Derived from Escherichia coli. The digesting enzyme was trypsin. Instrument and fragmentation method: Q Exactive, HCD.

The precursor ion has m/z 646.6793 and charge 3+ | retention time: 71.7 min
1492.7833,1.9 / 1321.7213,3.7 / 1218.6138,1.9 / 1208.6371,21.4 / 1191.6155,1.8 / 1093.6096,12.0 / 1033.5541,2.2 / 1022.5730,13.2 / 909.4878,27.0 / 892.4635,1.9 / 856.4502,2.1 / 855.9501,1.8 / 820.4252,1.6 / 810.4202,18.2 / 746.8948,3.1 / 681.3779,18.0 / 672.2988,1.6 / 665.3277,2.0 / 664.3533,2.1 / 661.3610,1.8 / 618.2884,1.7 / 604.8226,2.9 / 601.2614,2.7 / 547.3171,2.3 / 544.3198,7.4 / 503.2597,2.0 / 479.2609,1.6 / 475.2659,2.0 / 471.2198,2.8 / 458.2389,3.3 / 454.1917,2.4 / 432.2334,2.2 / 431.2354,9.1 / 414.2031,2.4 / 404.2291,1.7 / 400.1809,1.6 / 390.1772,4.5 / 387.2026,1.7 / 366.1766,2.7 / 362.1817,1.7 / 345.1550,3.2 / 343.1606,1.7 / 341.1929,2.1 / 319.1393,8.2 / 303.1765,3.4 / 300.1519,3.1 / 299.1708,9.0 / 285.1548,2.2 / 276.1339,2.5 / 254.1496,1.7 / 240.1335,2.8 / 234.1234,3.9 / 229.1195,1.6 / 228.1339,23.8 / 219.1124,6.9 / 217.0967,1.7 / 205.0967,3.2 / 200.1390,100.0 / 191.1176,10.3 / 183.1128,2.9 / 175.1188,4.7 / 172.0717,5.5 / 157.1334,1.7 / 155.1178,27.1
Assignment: (+57.02)-GIAFGNIDAIVEHIQQR (70%); other (30%)
Fragment annotation: int GN at 172.0717; y1+ at 175.1188; int AF-CO at 191.1176; a2+ at 200.1390; int FG at 205.0967; int AF at 219.1124; b2+ at 228.1339; int ID at 229.1195; int AFG at 276.1339; int GNI at 285.1548; b3+ at 299.1708; y2+ at 303.1765; int FGN at 319.1393; y5++ at 341.1929; int NID at 343.1606; int VEH at 366.1766; int AFGN at 390.1772; int GNID at 400.1809; y3+ at 431.2354; a5+ at 475.2659; int IVEH at 479.2609; b5+ at 503.2597; y4+ at 544.3198; y10++ at 604.8226; y11++ at 661.3610; y5-NH3+ at 664.3533; y5+ at 681.3779; y13++ at 746.8948; y6+ at 810.4202; y14++ at 820.4252; y15++ at 855.9501; y15++ isotope at 856.4502; y7-NH3+ at 892.4635; y7+ at 909.4878; y8+ at 1022.5730; y9+ at 1093.6096; y10-NH3+ at 1191.6155; y10+ at 1208.6371; y11+ at 1321.7213; y13+ at 1492.7833